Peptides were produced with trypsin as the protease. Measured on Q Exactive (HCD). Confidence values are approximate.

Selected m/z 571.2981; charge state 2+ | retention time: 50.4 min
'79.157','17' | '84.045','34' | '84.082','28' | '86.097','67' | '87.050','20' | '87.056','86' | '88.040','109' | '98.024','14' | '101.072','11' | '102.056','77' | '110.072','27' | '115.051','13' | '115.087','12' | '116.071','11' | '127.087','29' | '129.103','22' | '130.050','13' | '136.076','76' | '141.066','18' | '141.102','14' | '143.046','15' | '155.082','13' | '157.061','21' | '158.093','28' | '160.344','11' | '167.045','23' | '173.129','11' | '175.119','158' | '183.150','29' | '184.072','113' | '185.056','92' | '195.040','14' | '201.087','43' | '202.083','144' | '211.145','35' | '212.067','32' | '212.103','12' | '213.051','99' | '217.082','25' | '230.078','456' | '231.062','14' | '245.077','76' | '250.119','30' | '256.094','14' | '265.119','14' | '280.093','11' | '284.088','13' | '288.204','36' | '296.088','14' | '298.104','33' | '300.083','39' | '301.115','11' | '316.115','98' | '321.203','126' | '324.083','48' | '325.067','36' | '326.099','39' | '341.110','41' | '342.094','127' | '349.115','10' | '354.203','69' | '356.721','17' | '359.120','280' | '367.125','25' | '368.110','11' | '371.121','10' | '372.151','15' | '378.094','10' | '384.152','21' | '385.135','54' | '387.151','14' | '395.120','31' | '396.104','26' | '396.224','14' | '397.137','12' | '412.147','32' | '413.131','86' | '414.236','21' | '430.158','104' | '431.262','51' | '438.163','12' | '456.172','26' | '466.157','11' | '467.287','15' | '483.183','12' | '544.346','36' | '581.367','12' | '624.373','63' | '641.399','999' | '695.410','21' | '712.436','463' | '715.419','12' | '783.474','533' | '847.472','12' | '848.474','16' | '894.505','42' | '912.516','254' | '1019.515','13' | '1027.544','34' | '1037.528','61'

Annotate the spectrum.
84.045  immonium E-H2O
86.097  immonium L/I
87.056  a(1)+
88.040  immonium D
102.056  immonium E
158.093  y(1)-NH3+
175.119  y(1)+
183.150  int(PL-CO)
201.087  int(EA)
202.083  a(2)+
211.145  int(PL)
212.067  b(2)-H2O+
213.051  b(2)-NH3+
217.082  int(DE-CO)
230.078  b(2)+
245.077  int(DE)
288.204  y(2)+
298.104  int(DEA-H2O)
316.115  int(DEA)
321.203  y(5)++
341.110  b(3)-H2O+
342.094  b(3)-NH3+
354.203  int(PLE(me))
356.721  y(6)++
359.120  b(3)+
387.151  int(DEAA)
412.147  b(4)-H2O+
413.131  b(4)-NH3+
414.236  y(3)-NH3+
430.158  b(4)+
431.262  y(3)+
467.287  int(PLE(me)L)
483.183  b(5)-H2O+
544.346  y(4)+
624.373  y(5)-NH3+
641.399  y(5)+
695.410  y(6)-NH3+
712.436  y(6)+
783.474  y(7)+
894.505  y(8)-H2O+
912.516  y(8)+
1027.544  y(9)+

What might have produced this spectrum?
NDEAAPLE(me)LR
Certainty: 0.90
Lower-ranked matches: none in contention

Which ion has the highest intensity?
m/z 641.399 represents y(5)+, namely the last 5 residues (PLELR), charge 1+.